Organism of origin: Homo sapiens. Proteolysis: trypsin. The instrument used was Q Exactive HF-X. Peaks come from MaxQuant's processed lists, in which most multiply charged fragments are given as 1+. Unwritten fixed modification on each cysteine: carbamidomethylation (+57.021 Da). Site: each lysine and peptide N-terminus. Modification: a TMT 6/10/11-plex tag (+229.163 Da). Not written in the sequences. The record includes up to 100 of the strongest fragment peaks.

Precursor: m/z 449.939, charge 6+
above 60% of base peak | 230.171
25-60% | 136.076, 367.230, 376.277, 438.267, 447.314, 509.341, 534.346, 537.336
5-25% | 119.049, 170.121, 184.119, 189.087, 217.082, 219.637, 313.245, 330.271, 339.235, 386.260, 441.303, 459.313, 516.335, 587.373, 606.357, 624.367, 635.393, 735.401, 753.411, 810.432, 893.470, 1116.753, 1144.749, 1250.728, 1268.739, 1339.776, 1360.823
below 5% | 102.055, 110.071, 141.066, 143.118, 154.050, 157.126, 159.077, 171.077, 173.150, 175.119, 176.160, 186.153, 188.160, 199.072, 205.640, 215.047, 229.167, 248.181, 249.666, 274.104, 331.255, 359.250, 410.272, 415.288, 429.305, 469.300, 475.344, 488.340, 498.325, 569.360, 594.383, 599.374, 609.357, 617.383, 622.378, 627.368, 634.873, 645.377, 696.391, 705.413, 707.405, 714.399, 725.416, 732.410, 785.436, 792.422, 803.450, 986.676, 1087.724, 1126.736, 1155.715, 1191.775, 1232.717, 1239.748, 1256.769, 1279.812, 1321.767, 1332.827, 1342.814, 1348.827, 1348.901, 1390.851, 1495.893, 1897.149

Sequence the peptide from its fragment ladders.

A precursor at m/z 449.939 with charge 6+ means a neutral mass of 2693.590 Da.

y ions, from the C-terminus, starting at water plus a proton (19.018):
y1 376.277: +357.259 = K(+229.16)
y2 447.314: +71.037 = A
y3 534.346: +87.032 = S
y4 635.393: +101.047 = T
y6 1155.715: +520.322 = perhaps K(+229.16) + Y (order unknown)
y7 1256.769: +101.054 = T
Last y -> MH+ (whole peptide): 1437.83 = a gap (residues unknown)

In the b series, reading runs from the N-terminus and begins at a proton (1.007):
b1 367.230: +366.223 = H with the terminal +229.16
b2 438.267: +71.037 = A
b3 537.336: +99.069 = V
b4 624.367: +87.031 = S
b5 753.411: +129.044 = E
b6 810.432: +57.021 = G
b8 1268.739: +458.307 = perhaps K(+229.16) + T (order unknown)
b9 1339.776: +71.037 = A
b 1897.149: +557.373 = a gap (residues unknown)

Across the two ladders, b 1339.776 to the complement of y 1256.769: 99.06 = V
Across the two ladders, b 1897.149 to the complement of y 1155.715: 357.26 = K(+229.16)
Across the two ladders, b 1897.149 to the complement of y 635.393: 163.06 = Y

These singly charged ions give only part of the sequence: HAVSEG{458.307}AVTKYTSAK.

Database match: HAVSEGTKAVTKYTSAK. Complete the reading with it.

458.307 = TK[+229.1629] (calculated 458.306)
The whole peptide comes to 2693.589 Da, against 2693.590 measured.

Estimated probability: 99%
Interpreted peaks:
- 376.277: y1
- 447.314: y2
- 534.346: y3
- 635.393: y4
- 1155.715: y6
- 1256.769: y7
- 367.230: b1
- 184.119: b1 2+
- 438.267: b2
- 219.637: b2 2+
- 537.336: b3
- 624.367: b4
- 753.411: b5
- 810.432: b6
- 1268.739: b8
- 634.873: b8 2+
- 1339.776: b9
- 1897.149: b12
- 359.250: y1-NH3
- 429.305: y2-H2O
- 516.335: y3-H2O
- 617.383: y4-H2O
- 569.360: y6-H2O 2+
- 1239.748: y7-NH3
- 606.357: b4-H2O
- 735.401: b5-H2O
- 792.422: b6-H2O
- 893.470: b7-H2O
- 1250.728: b8-H2O
- 1321.767: b9-H2O
- 339.235: a1
- 410.272: a2
- 509.341: a3
- 725.416: a5
- 141.066: int. GT-H2O
- 159.077: int. GT
- 171.077: int. TS-H2O
- 189.087: int. TS
- 199.072: int. SE-H2O
- 217.082: int. SE
- 274.104: int. SEG
- 441.303: int. TK-H2O
- 459.313: int. TK
- 587.373: int. GTKA
- 622.378: int. TKY
- 645.377: int. EGTK
- 102.055: Imm-E
- 110.071: Imm-H
- 136.076: Imm-Y
- 230.171: whole tag